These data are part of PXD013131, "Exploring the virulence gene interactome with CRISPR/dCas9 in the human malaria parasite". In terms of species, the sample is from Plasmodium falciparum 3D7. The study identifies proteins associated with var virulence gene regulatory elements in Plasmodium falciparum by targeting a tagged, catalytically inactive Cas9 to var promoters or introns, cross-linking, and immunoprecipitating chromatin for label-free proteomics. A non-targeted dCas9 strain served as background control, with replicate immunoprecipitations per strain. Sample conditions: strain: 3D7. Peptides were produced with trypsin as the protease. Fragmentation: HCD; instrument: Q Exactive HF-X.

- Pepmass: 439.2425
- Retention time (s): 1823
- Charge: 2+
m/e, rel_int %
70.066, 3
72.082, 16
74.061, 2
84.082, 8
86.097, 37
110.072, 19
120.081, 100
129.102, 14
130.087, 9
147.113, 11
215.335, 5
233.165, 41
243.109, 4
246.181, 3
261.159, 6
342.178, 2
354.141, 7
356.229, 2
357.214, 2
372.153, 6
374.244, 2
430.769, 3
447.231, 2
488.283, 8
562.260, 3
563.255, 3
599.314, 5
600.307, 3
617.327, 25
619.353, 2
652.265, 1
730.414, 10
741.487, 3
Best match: FLENQVK, probable, 90%
Formula: C40H64N10O12
Calculated mass: 876.4705 Da
Mass error: -0.1 ppm
Intensity explained: 87%
Cleavages seen: 6 of 6
Explained peaks: y(1)+ 147.113 | y(2)+ 246.181 | y(3)+ 374.244 | y(4)+ 488.283 | y(5)+ 617.327 | y(6)+ 730.414 | b(2)+ 261.159 | y(1)-H2O+ 129.102 | y(1)-NH3+ 130.087 | y(3)-H2O+ 356.229 | y(3)-NH3+ 357.214 | y(5)-H2O+ 599.314 | y(5)-NH3+ 600.307 | a(2)+ 233.165 | int. NQ 243.109 | int. NQV 342.178 | int. ENQ-H2O 354.141 | int. ENQ 372.153 | Imm-V 72.082 | Imm-K-NH3 84.082 | Imm-L/I 86.097 | Imm-F 120.081